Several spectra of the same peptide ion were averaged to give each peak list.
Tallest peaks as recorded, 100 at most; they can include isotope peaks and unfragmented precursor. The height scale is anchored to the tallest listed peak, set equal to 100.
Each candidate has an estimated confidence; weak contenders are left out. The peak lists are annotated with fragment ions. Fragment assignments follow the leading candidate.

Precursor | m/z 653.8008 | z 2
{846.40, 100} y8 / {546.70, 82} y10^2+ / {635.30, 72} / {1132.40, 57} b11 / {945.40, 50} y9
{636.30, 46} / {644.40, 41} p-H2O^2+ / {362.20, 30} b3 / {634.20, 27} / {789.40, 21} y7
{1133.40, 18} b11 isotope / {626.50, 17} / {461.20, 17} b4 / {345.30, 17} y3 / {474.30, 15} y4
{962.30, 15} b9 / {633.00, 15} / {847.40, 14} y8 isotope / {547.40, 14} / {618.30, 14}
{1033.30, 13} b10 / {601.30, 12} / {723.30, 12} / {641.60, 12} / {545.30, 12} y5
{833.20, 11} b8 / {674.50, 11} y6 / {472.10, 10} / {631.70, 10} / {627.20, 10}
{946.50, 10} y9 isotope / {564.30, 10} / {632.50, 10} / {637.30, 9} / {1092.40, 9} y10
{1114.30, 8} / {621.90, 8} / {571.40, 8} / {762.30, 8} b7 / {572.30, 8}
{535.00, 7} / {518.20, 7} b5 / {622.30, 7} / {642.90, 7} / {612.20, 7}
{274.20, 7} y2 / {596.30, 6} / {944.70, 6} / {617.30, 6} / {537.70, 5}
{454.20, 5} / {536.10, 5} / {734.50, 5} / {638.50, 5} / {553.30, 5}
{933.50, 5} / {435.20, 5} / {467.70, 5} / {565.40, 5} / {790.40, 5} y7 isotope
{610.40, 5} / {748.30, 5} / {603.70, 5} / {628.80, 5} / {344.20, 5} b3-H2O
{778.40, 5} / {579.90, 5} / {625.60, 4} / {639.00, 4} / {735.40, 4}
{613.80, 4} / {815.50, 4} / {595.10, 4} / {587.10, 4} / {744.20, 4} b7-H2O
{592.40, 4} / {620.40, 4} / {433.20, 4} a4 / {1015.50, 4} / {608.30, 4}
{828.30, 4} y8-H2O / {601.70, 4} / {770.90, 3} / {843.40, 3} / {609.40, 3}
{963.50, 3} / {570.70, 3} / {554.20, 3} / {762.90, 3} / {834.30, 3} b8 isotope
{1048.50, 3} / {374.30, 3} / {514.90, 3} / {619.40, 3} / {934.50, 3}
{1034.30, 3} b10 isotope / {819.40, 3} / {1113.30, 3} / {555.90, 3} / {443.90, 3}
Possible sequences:
#1 DVM[Oxidation]VGDEAEAVR, 99%
Mods: oxidation on M3
Intensity explained: 52%
Bond coverage: 10 of 11
Protein match: Actin-related protein 2 (arp2, Q9UUJ1)
Location: 51-62
Species: Schizosaccharomyces pombe

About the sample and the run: Sample species: Schizosaccharomyces pombe. Ions fragmented via CID. Fragments were measured at unit resolution, so match them within 0.5 m/z.